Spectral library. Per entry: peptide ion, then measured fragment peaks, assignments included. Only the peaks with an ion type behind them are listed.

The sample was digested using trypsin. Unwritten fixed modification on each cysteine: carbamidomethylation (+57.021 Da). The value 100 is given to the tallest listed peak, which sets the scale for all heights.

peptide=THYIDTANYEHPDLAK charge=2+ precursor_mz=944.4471
136.075|2 = immonium Y; 211.119|3 = a2; 213.088|4 = internal-PD; 221.104|3 = b2-H2O; 239.114|100 = b2; 331.234|5 = y3; 384.167|4 = b3-H2O; 402.177|72 = b3;
515.264|5 = b4; 543.314|30 = y5; 630.291|13 = b5; 680.373|6 = y6; 972.480|5 = y8; 1157.563|5 = y10; 1373.630|15 = y12; 1486.716|11 = y13;
1487.709|14 = y13 13C; 1649.774|21 = y14
P(correct): 0.99

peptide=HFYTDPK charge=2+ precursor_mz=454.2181
110.073|8 = immonium H; 120.083|1 = immonium F; 129.102|5 = y1-H2O; 130.086|1 = y1-NH3; 147.113|5 = y1; 226.154|11 = y2-H2O; 227.139|2 = y2-NH3; 244.164|88 = y2;
257.139|18 = a2; 283.142|5 = internal-FY-CO; 285.133|33 = b2; 311.138|3 = internal-FY; 430.189|10 = b3-H2O; 448.198|5 = b3; 531.241|2 = b4-H2O; 623.294|2 = y5;
646.261|9 = b5-H2O; 664.272|100 = b5; 770.381|4 = y6; 907.433|27 = precursor
P(correct): 0.99

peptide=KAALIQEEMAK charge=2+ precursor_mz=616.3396
86.096|29 = immonium L/I; 101.071|5 = immonium Q; 101.107|5 = a1; 129.102|100 = y1-H2O; 130.086|15 = y1-NH3; 147.113|23 = y1; 182.126|4 = b2-H2O; 200.139|6 = b2;
218.149|8 = y2; 271.174|5 = b3; 349.188|5 = y3; 497.341|4 = b5; 735.336|5 = y6; 848.414|21 = y7; 961.492|7 = y8; 1032.530|21 = y9;
1103.562|18 = y10
P(correct): 0.99